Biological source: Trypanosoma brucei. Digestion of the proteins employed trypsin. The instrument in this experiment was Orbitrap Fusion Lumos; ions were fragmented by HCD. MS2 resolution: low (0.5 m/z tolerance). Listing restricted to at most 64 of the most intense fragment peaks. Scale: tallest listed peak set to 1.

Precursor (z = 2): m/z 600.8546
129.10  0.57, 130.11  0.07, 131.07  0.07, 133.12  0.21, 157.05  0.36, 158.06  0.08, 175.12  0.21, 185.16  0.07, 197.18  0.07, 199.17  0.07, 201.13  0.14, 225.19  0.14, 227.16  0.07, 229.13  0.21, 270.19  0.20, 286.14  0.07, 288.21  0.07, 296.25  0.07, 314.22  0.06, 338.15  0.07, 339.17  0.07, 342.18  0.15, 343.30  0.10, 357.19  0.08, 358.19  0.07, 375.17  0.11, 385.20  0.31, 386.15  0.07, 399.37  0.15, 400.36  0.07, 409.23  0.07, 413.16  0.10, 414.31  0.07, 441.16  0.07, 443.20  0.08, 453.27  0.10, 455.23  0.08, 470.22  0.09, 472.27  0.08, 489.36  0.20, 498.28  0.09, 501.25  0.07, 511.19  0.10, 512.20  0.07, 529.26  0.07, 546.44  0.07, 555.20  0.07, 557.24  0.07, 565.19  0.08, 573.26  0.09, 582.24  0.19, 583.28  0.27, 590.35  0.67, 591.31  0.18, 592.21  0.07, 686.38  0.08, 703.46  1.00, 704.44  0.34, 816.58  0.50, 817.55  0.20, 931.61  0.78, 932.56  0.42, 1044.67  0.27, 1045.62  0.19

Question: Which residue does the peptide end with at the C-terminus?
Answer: That is arginine (R).

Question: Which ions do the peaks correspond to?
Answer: a2+ (129.10), b2+ (157.05), y1+ (175.12), b3+ (270.19), y2+ (288.21), y3+ (375.17), b4+ (385.20), b4+ isotope (386.15), y4-NH3+ (472.27), y4+ (489.36), b5+ (498.28), y5-NH3+ (573.26), y5+ (590.35), y5+ isotope (591.31), y6-NH3+ (686.38), y6+ (703.46), y6+ isotope (704.44), y7+ (816.58), y7+ isotope (817.55), y8+ (931.61), y8+ isotope (932.56), y9+ (1044.67), y9+ isotope (1045.62)

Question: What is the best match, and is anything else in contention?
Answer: GVLDILTNSLR
Certainty: 0.99
Runners-up: none in contention

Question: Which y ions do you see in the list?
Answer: y1, y2, y3, y4, y5, y6, y7, y8 and y9.

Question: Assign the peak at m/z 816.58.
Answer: Identity of m/z 816.58: y7+ - the last 7 residues (ILTNSLR), charge 1+.

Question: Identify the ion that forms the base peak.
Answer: The signal at m/z 703.46 corresponds to y6+, namely the last 6 residues (LTNSLR), charge 1+.

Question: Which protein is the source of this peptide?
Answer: Mitochondrial DNA polymerase I protein B, putative (Tb11.02.2300, Q385U8), residues 906 to 916.